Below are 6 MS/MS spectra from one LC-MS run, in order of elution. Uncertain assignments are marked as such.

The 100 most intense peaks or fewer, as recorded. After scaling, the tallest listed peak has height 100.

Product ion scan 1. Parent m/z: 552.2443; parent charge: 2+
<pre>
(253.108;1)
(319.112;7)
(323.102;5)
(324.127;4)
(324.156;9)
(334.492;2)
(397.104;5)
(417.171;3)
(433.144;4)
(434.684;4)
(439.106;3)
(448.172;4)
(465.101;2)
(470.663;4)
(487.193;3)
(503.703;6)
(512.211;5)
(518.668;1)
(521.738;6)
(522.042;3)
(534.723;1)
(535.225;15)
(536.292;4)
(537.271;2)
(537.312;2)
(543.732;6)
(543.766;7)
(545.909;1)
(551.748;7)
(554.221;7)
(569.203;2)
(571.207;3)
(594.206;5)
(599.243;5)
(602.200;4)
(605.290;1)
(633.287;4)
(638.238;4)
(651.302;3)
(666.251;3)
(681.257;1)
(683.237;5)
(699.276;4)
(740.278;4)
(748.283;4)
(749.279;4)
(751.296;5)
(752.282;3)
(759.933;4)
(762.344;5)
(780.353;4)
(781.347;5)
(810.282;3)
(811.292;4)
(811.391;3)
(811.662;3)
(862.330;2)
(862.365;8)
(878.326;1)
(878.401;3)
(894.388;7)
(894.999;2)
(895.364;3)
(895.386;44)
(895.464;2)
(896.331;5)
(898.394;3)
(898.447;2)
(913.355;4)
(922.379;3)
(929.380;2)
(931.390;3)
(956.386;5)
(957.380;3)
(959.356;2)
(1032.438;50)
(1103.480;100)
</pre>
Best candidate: unknown

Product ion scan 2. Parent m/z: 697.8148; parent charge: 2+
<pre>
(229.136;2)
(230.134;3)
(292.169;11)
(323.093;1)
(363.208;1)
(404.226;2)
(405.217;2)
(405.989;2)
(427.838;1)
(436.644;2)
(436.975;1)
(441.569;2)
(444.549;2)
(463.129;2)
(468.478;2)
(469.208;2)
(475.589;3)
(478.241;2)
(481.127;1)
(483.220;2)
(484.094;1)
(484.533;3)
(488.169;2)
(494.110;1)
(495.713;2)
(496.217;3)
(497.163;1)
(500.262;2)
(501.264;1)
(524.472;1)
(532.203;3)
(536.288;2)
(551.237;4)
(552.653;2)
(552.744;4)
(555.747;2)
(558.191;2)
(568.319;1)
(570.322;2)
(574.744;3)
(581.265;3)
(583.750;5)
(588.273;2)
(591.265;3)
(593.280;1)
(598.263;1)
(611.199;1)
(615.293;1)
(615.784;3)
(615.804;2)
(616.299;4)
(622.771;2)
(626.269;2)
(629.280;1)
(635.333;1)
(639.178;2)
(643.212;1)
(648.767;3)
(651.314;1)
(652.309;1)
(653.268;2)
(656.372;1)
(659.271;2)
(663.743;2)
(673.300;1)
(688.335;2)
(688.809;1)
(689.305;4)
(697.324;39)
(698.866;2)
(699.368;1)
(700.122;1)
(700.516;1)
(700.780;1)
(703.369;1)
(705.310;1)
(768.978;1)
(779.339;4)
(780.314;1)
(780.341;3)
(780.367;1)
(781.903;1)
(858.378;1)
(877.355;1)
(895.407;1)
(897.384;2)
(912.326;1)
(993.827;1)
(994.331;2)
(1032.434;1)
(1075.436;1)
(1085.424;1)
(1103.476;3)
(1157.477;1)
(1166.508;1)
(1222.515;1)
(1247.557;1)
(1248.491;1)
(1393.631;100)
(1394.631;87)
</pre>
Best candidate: YKAHDEN(+0.98)NQFK (low); YKAHDENN(+0.98)QFK (very low)
Fragment annotation (top candidate): 292.169 b2 | 363.208 b3 | 405.217 y3-NH3 | 500.262 b4 | 501.264 b4 iso1 | 536.288 y4 | 551.237 b9 2+ | 598.263 b5-NH3 | 615.293 b5 | 616.299 y10 2+ | 651.314 y5 | 688.809 prec-H2O 2+ | 689.305 prec-NH3 2+ | 780.367 y6 | 895.407 y7 | 1032.434 y8 | 1103.476 y9

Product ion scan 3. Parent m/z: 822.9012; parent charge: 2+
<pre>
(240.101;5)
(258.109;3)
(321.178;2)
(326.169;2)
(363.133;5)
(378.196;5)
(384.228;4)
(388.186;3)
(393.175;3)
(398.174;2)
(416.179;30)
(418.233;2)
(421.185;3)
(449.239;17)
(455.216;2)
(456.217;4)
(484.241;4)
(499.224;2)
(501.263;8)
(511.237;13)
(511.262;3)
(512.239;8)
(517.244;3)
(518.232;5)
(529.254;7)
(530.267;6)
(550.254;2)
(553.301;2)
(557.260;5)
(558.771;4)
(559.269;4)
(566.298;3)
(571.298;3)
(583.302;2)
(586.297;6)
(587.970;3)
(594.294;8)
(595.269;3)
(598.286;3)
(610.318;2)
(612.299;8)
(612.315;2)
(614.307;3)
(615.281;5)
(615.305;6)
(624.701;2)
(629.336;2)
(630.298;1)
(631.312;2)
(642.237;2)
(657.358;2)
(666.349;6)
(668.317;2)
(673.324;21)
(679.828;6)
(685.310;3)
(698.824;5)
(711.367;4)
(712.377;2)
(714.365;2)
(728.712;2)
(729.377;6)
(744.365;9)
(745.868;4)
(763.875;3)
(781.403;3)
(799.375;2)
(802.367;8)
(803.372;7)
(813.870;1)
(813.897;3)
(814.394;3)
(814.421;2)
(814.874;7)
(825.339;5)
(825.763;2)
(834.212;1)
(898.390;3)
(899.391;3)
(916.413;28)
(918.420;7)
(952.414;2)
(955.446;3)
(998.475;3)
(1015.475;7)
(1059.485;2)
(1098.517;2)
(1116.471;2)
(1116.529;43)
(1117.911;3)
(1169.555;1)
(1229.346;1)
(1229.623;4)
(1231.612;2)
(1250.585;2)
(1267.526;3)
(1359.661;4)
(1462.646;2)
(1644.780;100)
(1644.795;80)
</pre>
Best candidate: TGQELTVNQ(+0.98)SHAGSSK (very high)
Mods: deamidation on Q9
Theoretical neutral mass: 1643.7751 Da
Backbone bonds with an ion: 11 of 15
Order not shown by the fragments: T1-Q3, S14-K16
Fragment annotation: 321.178 y3 | 378.196 y4 | 393.175 y8-NH3 2+ | 398.174 b4-H2O | 416.179 b4 | 449.239 y5 | 501.263 a5 | 529.254 b5 | 550.254 y11-NH3 2+ | 558.771 y11 2+ | 559.269 y11 2+ iso1 | 586.297 y6 | 612.299 b6-H2O | 615.305 y12 2+ | 630.298 b6 | 673.324 y7 | 679.828 y13 2+ | 711.367 b7-H2O | 712.377 b7-H2O iso1 | 729.377 b7 | 802.367 y8 | 803.372 y8 iso1 | 813.897 prec-H2O 2+ | 814.394 prec-NH3 2+ | 898.390 y9-H2O | 899.391 y9-NH3 | 916.413 y9 | 955.446 b9-NH3 | 1015.475 y10 | 1059.485 b10 | 1098.517 y11-H2O | 1116.529 y11 | 1229.623 y12 | 1250.585 b12-NH3 | 1644.780 prec

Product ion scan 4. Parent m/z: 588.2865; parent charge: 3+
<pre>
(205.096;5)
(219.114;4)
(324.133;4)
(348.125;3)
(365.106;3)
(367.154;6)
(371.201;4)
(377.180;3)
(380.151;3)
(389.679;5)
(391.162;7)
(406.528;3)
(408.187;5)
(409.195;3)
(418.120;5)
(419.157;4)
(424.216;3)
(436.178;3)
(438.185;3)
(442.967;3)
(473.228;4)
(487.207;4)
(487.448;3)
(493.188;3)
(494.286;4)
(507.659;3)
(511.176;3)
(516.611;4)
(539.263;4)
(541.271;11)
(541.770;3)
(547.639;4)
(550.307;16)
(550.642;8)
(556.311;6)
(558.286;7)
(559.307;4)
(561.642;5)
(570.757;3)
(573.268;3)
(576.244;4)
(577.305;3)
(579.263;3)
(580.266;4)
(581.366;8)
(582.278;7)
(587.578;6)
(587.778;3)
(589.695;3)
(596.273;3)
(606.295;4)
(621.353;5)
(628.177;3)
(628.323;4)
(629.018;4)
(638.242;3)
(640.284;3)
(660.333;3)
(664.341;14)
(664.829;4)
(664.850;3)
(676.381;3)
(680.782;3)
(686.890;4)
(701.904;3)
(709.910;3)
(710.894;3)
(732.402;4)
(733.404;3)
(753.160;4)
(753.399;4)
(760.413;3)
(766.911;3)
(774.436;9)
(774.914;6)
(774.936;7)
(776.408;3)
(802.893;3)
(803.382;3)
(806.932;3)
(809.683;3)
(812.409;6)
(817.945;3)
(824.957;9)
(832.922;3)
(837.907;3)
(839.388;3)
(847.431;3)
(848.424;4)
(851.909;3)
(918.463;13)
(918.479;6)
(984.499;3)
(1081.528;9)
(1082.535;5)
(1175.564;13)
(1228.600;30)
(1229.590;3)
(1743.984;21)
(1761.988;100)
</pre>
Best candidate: ASNYVFYAN(+0.98)GNKASQK (high)
Mods: deamidation on N9
Theoretical neutral mass: 1761.8322 Da
Backbone bonds with an ion: 7 of 15
Order not shown by the fragments: A1-S2, N3-Y4, G10-K16
Fragment annotation: 408.187 a4 | 419.157 b4-NH3 | 424.216 y8 2+ | 436.178 b4 | 541.271 y10 2+ | 541.770 y10 2+ iso1 | 582.278 prec-H2O 3+ | 606.295 y11-NH3 2+ | 664.341 y12 2+ | 732.402 y7 | 733.404 y7 iso1 | 802.893 y14 2+ | 837.907 y15-NH3 2+ | 847.431 y8 | 918.463 y9 | 1081.528 y10 | 1082.535 y10 iso1 | 1228.600 y11

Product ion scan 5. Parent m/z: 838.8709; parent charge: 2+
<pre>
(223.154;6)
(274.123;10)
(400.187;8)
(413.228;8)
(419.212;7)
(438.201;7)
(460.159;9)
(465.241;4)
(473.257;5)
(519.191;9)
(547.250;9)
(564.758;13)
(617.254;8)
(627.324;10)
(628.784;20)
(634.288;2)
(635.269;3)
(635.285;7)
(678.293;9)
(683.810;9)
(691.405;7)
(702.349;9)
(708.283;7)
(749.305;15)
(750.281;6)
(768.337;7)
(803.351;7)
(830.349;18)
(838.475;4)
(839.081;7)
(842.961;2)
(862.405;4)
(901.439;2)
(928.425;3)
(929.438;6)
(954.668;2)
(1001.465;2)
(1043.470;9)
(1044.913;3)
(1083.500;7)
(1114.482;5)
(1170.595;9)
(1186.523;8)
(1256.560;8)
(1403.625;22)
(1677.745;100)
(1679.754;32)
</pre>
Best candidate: AAMFAGEHIN(+0.98)NTEDR (high)
Mods: deamidation on N10
Theoretical neutral mass: 1675.7260 Da
Backbone bonds with an ion: 8 of 14
Order not shown by the fragments: A2-M3, A5-G6, N11-R15
Fragment annotation: 274.123 b3 | 564.758 y9 2+ | 617.254 y5-NH3 | 628.784 y11 2+ | 634.288 y5 | 678.293 b7 | 749.305 y6 | 803.351 y14 2+ | 830.349 prec-NH3 2+ | 862.405 y7 | 928.425 b9 | 1043.470 b10 | 1256.560 y11 | 1403.625 y12

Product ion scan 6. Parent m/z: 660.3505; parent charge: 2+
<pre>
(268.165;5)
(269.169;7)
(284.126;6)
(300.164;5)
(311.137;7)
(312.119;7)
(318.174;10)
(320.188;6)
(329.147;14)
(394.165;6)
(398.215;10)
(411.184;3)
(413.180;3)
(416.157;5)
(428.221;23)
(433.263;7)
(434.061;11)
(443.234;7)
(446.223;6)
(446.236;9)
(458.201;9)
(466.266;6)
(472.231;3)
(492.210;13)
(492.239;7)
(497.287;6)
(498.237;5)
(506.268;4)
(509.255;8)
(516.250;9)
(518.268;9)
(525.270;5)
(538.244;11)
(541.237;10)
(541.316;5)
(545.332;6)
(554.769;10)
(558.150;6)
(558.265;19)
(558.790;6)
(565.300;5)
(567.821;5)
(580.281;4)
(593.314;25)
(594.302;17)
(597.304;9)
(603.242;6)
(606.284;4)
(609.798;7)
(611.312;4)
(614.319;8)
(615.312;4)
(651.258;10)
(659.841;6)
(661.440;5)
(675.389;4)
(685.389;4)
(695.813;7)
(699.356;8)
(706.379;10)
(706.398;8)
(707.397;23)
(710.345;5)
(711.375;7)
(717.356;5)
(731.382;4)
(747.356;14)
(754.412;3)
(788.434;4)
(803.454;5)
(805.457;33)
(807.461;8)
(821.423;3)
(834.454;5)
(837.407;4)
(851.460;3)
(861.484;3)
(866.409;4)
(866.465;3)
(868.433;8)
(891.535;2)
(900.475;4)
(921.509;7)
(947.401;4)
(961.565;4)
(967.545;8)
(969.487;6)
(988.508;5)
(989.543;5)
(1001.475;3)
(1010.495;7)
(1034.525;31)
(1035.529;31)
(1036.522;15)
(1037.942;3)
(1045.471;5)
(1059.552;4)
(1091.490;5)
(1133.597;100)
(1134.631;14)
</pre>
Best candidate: SVVN(+0.98)NVLFQGNK (low); SVVNN(+0.98)VLFQGNK (low)
Fragment annotation (top candidate): 268.165 b3-H2O | 318.174 y3 | 329.147 internal VN(+0.98)N | 446.236 y4 | 509.255 y9-NH3 2+ | 558.790 y10-NH3 2+ | 593.314 y5 | 614.319 b6 | 706.398 y6 | 788.434 y7-NH3 | 805.457 y7 | 1034.525 y9 | 1035.529 y9 iso1 | 1059.552 b10 | 1133.597 y10

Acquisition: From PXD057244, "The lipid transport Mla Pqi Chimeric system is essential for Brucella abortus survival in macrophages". Material from Brucella abortus was analysed. Protease for the digest: trypsin. The mass spectrometer was timsTOF Pro.